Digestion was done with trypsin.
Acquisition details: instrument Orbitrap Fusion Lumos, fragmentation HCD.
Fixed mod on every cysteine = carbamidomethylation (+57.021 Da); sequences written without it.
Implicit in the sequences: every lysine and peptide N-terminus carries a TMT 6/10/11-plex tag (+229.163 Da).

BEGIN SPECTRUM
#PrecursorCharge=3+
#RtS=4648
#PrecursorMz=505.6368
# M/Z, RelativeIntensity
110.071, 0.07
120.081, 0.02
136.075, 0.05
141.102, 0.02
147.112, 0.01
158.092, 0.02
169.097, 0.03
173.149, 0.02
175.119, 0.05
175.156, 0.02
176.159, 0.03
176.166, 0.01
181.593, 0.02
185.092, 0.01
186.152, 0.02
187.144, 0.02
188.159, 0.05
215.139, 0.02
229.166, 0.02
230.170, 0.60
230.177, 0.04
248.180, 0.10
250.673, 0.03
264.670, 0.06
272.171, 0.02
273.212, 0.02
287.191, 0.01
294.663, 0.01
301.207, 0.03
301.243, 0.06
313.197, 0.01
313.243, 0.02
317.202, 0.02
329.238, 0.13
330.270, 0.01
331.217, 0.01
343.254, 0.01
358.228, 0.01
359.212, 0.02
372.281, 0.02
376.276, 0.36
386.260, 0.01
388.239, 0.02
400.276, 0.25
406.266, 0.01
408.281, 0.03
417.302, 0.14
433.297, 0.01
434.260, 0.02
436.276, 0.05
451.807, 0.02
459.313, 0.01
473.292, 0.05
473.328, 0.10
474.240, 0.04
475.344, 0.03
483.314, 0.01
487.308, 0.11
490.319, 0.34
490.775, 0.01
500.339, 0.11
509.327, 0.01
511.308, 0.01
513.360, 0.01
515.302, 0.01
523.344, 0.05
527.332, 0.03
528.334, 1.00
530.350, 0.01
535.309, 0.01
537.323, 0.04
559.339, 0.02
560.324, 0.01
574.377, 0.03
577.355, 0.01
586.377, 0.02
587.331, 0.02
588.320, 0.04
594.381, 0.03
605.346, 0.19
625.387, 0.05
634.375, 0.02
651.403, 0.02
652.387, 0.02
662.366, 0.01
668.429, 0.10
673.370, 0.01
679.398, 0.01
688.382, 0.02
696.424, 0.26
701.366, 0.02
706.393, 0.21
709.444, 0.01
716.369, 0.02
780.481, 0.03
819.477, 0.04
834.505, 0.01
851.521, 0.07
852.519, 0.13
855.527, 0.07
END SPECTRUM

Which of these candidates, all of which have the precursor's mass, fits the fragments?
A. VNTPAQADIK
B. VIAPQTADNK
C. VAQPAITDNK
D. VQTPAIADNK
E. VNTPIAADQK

Chosen: C (VAQPAITDNK). b and y ions that find a matching peak: 2 for A, 5 for B, 10 for C, 4 for D and 2 for E.

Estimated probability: 0.99
Labelled peaks:
| m/z | ion |
|---|---|
| 141.102 | int(PA-CO) |
| 169.097 | int(PA) |
| 187.144 | int(IT-CO) |
| 215.139 | int(IT) |
| 230.170 | tag ion |
| 294.663 | y3-NH3++ |
| 301.243 | a1+ |
| 329.238 | b1+ |
| 372.281 | a2+ |
| 376.276 | y1+ |
| 400.276 | b2+ |
| 473.292 | y2-NH3+ |
| 490.319 | y2+ |
| 500.339 | a3+ |
| 511.308 | b3-NH3+ |
| 528.334 | b3+ |
| 587.331 | y3-H2O+ |
| 588.320 | y3-NH3+ |
| 605.346 | y3+ |
| 625.387 | b4+ |
| 668.429 | a5+ |
| 679.398 | b5-NH3+ |
| 688.382 | y4-H2O+ |
| 696.424 | b5+ |
| 706.393 | y4+ |
| 819.477 | y5+ |